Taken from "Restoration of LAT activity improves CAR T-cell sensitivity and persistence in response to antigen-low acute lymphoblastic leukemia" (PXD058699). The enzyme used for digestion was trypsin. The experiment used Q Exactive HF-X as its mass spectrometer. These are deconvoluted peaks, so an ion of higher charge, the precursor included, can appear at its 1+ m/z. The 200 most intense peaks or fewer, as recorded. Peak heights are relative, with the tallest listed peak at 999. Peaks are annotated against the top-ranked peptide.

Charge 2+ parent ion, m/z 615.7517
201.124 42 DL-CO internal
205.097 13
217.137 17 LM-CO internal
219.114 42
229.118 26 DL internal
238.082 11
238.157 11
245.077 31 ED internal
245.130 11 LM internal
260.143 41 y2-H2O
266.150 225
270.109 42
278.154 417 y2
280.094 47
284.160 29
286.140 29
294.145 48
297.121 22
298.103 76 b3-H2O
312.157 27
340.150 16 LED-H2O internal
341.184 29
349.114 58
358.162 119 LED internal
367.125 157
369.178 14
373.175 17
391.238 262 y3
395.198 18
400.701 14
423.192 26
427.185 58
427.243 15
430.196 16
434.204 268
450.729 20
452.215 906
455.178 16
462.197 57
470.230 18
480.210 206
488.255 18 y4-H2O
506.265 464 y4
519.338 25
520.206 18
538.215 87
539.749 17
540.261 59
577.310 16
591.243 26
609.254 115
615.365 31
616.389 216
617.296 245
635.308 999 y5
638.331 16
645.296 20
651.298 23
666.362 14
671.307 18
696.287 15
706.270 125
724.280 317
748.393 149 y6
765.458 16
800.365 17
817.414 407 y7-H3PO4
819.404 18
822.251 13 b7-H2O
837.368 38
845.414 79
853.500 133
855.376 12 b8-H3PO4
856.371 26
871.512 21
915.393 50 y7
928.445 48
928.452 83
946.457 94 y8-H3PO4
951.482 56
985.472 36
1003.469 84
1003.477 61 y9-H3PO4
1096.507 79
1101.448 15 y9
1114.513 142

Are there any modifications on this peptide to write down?
Yes, list phosphorylation on S4.

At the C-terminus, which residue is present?
That is lysine (K).

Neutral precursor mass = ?
A neutral mass of 1229.489 Da follows from (m/z − 1.00728) × 2.

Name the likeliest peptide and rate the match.
  EGES(+79.97)LEDLMK, probability 99%

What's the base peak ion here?
m/z 635.308 represents y5, namely the last 5 residues (EDLMK), charge 1+.

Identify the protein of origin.
Plastin-2 (LCP1, P13796), residues 254 to 263.

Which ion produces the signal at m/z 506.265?
m/z 506.265 is labelled y4, which refers to the last 4 residues (DLMK), charge 1+.

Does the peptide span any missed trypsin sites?
No missed cleavages.